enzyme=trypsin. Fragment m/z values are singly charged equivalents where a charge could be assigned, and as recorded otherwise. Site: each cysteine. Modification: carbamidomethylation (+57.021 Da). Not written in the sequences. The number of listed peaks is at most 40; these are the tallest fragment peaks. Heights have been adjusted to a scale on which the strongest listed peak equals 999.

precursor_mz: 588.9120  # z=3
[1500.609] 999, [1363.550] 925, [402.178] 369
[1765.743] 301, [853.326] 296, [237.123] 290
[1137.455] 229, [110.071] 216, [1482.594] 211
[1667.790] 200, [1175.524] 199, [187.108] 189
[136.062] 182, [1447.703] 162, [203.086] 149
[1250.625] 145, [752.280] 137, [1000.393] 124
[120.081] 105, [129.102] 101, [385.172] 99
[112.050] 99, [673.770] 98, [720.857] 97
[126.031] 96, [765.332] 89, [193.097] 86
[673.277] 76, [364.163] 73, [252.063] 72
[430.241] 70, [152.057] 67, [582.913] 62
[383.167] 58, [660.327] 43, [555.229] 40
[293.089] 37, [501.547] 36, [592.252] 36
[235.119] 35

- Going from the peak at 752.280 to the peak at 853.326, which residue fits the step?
  The spacing of 101.046 matches threonine (T), whose residue mass is 101.048.

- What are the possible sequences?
  TYHPEHFTCNNCGK (99%)

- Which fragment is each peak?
  110.071 (imm. H) | 120.081 (imm. F) | 129.102 (y1-H2O) | 187.108 (y2-NH3) | 235.119 (int HP) | 237.123 (a2) | 364.163 (y3) | 383.167 (b6(2+)) | 402.178 (b3) | 555.229 (y13(3+)) | 582.913 (p-H2O(3+)) | 592.252 (y5) | 673.277 (y11-H2O(2+)) | 673.770 (y11-NH3(2+)) | 752.280 (y6) | 765.332 (b6) | 853.326 (y7) | 1000.393 (y8) | 1137.455 (y9) | 1363.550 (y11) | 1482.594 (y12-H2O) | 1500.609 (y12)